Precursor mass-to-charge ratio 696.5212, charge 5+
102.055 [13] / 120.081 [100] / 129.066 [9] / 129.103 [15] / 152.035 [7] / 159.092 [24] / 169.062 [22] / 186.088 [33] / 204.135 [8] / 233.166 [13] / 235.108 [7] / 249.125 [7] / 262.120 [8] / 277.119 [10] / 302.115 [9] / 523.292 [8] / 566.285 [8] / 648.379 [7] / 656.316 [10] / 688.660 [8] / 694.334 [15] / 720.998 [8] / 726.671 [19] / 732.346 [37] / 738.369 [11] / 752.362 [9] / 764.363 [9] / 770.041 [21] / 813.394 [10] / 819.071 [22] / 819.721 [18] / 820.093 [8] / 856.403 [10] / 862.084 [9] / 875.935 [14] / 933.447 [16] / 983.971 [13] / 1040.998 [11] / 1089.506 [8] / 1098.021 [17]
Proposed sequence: GQWDFNFEFLNNTDFQSKEHGGKGGDTFAGK (0.90)
PTMs: none | Calculated monoisotopic mass: 3477.5650 Da | Explained intensity: 80% | Bond coverage: 14 of 30 | Protein's organism: Nitratidesulfovibrio vulgaris
Peak identities: imm. E at 102.055; imm. F at 120.081; int AG at 129.066; y1-H2O at 129.103; imm. W at 159.092; b2-NH3 at 169.062; b2 at 186.088; y2 at 204.135; int TF at 249.125; int FN at 262.120; int FE at 277.119; int WD at 302.115; y5 at 523.292; y12^2 at 566.285; y19^3 at 656.316; y20^3 at 694.334; y21^3 at 732.346; y15^2 at 738.369; y8 at 752.362; y22^3 at 770.041; y23^3 at 819.071; y24^3 at 862.084; y17^2 at 875.935; y18^2 at 933.447; y19^2 at 983.971; y20^2 at 1040.998; y21-NH3^2 at 1089.506; y21^2 at 1098.021

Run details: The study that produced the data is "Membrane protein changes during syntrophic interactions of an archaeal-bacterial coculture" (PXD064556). Species in the dataset: Nitratidesulfovibrio vulgaris str. Hildenborough and Methanococcus maripaludis S2. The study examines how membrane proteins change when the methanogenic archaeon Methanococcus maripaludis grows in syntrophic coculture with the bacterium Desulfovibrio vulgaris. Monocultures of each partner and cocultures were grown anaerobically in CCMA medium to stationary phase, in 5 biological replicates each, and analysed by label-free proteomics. Experimental condition: material: whole cells; medium: CCMA medium, anaerobic, 37 °C; time: stationary phase. The enzyme used for digestion was trypsin. The mass spectrometer used was Orbitrap Exploris 480, with HCD as the fragmentation method.